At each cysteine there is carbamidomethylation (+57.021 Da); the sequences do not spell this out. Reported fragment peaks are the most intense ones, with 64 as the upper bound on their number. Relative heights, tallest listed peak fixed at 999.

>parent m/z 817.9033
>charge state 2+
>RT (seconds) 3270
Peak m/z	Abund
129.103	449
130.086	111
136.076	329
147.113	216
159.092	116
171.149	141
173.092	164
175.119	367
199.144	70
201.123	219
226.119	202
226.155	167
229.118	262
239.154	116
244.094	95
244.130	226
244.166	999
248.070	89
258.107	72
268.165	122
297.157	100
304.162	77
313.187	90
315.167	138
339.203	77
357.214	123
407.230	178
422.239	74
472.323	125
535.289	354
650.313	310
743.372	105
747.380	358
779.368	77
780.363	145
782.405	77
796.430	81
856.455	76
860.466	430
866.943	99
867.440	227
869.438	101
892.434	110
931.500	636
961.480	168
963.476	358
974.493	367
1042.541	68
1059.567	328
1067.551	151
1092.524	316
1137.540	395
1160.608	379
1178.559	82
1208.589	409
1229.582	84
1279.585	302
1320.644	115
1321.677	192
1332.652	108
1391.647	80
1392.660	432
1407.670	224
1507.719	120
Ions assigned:
y1-H2O: 129.103
y1-NH3: 130.086
Y immonium: 136.076
y1: 147.113
W immonium: 159.092
b2-H2O: 226.119
y2-H2O: 226.155
internal-N(+0.98)GA: 244.094
b2: 244.130
y2: 244.166
b3-H2O: 339.203
b3: 357.214
y3: 407.230
y5: 535.289
y6: 650.313
b6: 743.372
y7: 779.368
b7: 856.455
y8: 892.434
y9: 963.476
y10: 1092.524
b12: 1391.647
Assignment: KDLWEAIEN(+0.98)GAYPK
Estimated confidence: firm, 99%
Alternatives: n/a
Modifications: deamidation on N9
Theoretical neutral mass: 1633.7988 Da
Mass error: -4.1 ppm
Share of listed intensity explained: 38%
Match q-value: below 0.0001
Organism: Sordaria macrospora
Residues the ladder does not order: K1-D2, G10-A11

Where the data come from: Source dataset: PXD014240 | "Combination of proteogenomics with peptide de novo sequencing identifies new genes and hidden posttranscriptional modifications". Sample source (organism): Sordaria macrospora. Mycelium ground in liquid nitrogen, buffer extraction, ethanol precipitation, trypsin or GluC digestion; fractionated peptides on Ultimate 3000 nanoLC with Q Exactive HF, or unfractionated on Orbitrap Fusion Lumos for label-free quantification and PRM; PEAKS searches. Conditions of this sample: strain: R19027 (wild type); genotype: wild type; genome: PRJNA391581; material: mycelium; time: 7 days; medium: BMM liquid medium; method: trypsin digestion, pH 8. Peptides were generated by digestion with trypsin.